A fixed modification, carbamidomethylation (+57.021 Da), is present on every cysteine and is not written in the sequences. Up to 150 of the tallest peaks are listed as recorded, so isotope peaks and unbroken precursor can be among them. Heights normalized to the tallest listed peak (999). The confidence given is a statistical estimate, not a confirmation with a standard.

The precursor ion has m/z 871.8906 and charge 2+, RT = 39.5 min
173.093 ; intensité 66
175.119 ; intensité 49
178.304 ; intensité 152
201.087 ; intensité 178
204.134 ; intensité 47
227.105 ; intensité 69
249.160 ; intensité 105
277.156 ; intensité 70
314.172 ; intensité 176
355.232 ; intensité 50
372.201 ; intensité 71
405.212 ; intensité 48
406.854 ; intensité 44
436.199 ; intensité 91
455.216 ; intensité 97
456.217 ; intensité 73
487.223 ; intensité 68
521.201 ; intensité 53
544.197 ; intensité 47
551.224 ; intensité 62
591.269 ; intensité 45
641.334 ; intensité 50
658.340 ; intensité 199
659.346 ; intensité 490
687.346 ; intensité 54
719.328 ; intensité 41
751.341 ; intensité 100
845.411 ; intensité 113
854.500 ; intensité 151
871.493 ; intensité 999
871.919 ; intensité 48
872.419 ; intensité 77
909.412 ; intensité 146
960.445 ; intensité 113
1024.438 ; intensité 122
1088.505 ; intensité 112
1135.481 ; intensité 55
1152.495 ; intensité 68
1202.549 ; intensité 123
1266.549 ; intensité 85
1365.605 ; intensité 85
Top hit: AELYNQDGTSLDM[Oxidation]GGR
P(correct): 99%
Other contenders: none
Monoisotopic mass: 1741.7577 Da
Error: +5.1 ppm
Explained intensity: 42%
Cleavages seen: 10 of 15
Specificity: one end was not made by the enzyme
Stretches of unproven order: A1-E2, G8-T9, S10-L11, M13-G15
Ion assignments: a(2)+ at 173.093, y(1)+ at 175.119, b(2)+ at 201.087, b(3)+ at 314.172, y(4)-CH4SO+ at 372.201, y(4)+ at 436.199, y(5)-CH4SO+ at 487.223, internal YNQD at 521.201, y(5)+ at 551.224, y(7)-CH4SO+ at 687.346, b(6)+ at 719.328, y(7)+ at 751.341, y(9)-CH4SO+ at 845.411, y(9)+ at 909.412, y(10)-CH4SO+ at 960.445, y(10)+ at 1024.438, y(11)-CH4SO+ at 1088.505, y(11)-NH3+ at 1135.481, y(11)+ at 1152.495, y(12)-CH4SO+ at 1202.549, y(12)+ at 1266.549, y(13)-CH4SO+ at 1365.605

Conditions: The protease used was trypsin. Instrument | Orbitrap Fusion Lumos.